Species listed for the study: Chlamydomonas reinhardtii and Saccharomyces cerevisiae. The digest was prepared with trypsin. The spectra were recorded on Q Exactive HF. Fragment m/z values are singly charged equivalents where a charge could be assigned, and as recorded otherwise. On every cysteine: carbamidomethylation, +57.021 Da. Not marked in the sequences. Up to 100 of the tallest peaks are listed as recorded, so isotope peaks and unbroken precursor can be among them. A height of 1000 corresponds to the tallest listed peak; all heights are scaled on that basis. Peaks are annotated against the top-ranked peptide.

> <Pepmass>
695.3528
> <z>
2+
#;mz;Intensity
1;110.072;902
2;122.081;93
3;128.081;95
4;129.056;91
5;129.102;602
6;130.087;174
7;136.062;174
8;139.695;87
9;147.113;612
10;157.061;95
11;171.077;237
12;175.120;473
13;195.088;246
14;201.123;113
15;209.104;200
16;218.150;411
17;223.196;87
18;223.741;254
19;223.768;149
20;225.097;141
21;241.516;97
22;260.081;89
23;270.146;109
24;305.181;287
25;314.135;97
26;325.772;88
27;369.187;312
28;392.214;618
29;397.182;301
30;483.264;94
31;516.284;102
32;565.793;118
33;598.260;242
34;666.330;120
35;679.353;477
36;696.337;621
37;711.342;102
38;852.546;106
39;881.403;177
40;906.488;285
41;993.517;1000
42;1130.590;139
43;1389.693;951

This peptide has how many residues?
The peptide has 14 residues.

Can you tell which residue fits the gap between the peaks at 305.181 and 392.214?
That is a gap of 87.033, so it matches serine (S) (residue mass 87.032).

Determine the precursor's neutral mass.
Evaluating 2 × (m/z − 1.00728) gives 1388.691 Da.

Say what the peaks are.
110.07 = imm H, 129.10 = y1-H2O, 130.09 = y1-NH3, 147.11 = y1, 171.08 = b2-H2O, 201.12 = y2-NH3, 209.10 = internal AH, 218.15 = y2, 225.10 = internal HS, 305.18 = y3, 369.19 = a4, 392.21 = y4, 397.18 = b4, 565.79 = y11++, 598.26 = b6, 711.34 = b7, 881.40 = b9-H2O, 906.49 = y9, 993.52 = y10, 1130.59 = y11, 1389.69 = precursor

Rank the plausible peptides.
STAHSNISTVSSAK (0.99)

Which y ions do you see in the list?
y1, y2, y3, y4, y9, y10 and y11.